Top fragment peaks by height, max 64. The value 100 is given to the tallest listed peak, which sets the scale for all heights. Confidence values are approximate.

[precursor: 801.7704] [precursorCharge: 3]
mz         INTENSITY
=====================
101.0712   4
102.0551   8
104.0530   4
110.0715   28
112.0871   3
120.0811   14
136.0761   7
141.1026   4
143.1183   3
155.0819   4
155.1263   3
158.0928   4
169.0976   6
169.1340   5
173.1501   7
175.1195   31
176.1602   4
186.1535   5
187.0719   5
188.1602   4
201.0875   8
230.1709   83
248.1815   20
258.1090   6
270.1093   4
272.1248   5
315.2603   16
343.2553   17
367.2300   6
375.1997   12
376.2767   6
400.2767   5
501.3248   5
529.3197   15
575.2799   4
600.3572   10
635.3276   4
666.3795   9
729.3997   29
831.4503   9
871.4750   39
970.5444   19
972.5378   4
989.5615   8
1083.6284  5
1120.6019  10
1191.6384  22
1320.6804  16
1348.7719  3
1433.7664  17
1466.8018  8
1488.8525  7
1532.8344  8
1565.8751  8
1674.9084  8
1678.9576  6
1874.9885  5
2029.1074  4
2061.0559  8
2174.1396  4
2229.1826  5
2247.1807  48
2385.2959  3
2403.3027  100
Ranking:
* (+229.16)-IGEAEAAVIEAMGK(+229.16)AEAER (confidence 0.99)
PTMs: a TMT 6/10/11-plex tag on the N-terminus and a TMT 6/10/11-plex tag on K14
Error: +0.5 ppm
Intensity explained: 69%
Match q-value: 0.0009
Stretches of unproven order: G13-K14, A15-E16, A17-E18
Peak assignments: 175.1195 (y(1)), 375.1997 (y(3)), 575.2799 (y(5)), 989.5615 (y(7)), 1120.6019 (y(8)), 1191.6384 (y(9)), 1320.6804 (y(10)), 1433.7664 (y(11)), 1532.8344 (y(12)), 1674.9084 (y(14)), 1874.9885 (y(16)), 2061.0559 (y(18)), 343.2553 (b(1)), 400.2767 (b(2)), 529.3197 (b(3)), 600.3572 (b(4)), 729.3997 (b(5)), 871.4750 (b(7)), 970.5444 (b(8)), 1083.6284 (b(9)), 2029.1074 (b(16)), 2229.1826 (b(18)), 158.0928 (y(1)-NH3), 972.5378 (y(7)-NH3), 315.2603 (a(1)), 501.3248 (a(3)), 2403.3027 (precursor), 187.0719 (internal-GE), 201.0875 (internal-EA), 258.1090 (internal-GEA), 272.1248 (internal-AEA), 102.0551 (immonium E), 104.0530 (immonium M), 112.0871 (immonium R-NH3), 230.1709 (tag ion)

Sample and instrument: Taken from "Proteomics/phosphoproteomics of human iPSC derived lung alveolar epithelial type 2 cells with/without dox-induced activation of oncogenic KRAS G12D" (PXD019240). Sample: Homo sapiens. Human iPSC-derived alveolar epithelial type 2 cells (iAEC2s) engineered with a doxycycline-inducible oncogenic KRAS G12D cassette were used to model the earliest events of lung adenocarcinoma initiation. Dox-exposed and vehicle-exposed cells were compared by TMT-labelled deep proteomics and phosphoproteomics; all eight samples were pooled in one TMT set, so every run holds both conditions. Conditions of this sample: strain: iPSC line with NKX2-1 GFP and SFTPC tdTomato reporters; material: iPSC-derived alveolar epithelial type 2 cells; genotype: doxycycline-inducible KRAS G12D in AAVS1; extract: whole proteome; tmt mix: doxycycline vs vehicle. The enzyme used for digestion was trypsin. Data were collected on Q Exactive HF-X. Where isotope peaks gave a fragment's charge, it was converted to its singly charged m/z.